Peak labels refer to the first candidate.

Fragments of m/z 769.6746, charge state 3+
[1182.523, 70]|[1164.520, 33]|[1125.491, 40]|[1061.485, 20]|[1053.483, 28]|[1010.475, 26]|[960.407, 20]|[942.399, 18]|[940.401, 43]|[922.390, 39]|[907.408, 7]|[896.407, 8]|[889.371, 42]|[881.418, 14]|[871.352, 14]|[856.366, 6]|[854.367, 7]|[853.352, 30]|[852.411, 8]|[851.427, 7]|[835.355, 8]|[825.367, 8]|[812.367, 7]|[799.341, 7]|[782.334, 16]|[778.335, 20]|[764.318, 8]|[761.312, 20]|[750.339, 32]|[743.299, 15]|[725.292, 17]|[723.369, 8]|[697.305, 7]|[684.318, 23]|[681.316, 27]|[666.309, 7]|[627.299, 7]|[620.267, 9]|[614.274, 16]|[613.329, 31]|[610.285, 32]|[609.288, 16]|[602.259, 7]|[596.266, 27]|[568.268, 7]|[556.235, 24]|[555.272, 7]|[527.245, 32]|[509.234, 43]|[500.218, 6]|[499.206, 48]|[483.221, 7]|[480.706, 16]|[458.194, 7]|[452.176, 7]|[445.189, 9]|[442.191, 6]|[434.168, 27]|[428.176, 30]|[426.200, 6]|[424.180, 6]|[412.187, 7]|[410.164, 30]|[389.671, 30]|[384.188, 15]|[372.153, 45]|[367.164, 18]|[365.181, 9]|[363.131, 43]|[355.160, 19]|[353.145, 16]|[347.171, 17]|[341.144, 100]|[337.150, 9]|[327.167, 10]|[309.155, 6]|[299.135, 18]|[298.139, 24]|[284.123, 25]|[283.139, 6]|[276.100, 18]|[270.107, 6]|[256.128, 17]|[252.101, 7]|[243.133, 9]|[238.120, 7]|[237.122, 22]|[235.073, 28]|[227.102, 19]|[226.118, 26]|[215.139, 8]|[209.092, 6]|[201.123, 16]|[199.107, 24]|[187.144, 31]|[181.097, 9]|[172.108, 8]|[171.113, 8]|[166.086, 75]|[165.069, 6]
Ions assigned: 166.086 [y1], 226.118 [int. AGP], 237.122 [y2], 238.120 [int. PTG-18], 256.128 [int. PTG], 270.107 [b3], 283.139 [int. GAGP], 284.123 [int. GPE], 298.139 [int. PEA], 327.167 [int. PTGA], 341.144 [int. PGAD], 347.171 [y3-18], 353.145 [b4-18], 355.160 [int. AGPE], 363.131 [int. SM(ox)Q], 365.181 [y3], 384.188 [int. PTGAG], 410.164 [b5-18], 428.176 [b5], 434.168 [int. SM(ox)QA], 527.245 [int. PGADSV], 556.235 [b7], 627.299 [int. PEASLE], 764.318 [b9-18], 782.334 [b9], 835.355 [b10-18], 907.408 [y9-64], 922.390 [b11-18], 940.401 [b11], 1053.483 [b12], 1061.485 [y11-64], 1125.491 [y11], 1164.520 [b13-18], 1182.523 [b13]
Call: GDPTGAGPEASLEPGADSVSM(ox)QAF (prob. 60%) or GDPTGAGPEASLEP(ox)GADSVSMQAF (prob. 40%)
Localization is not certain.
Organism: Homo sapiens; Precursor neutral mass: 2306.002 Da

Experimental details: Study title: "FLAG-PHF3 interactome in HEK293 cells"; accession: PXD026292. The origin of the sample is Homo sapiens. Protease for the digest: trypsin. MS2 spectra: HCD, acquired on Q Exactive.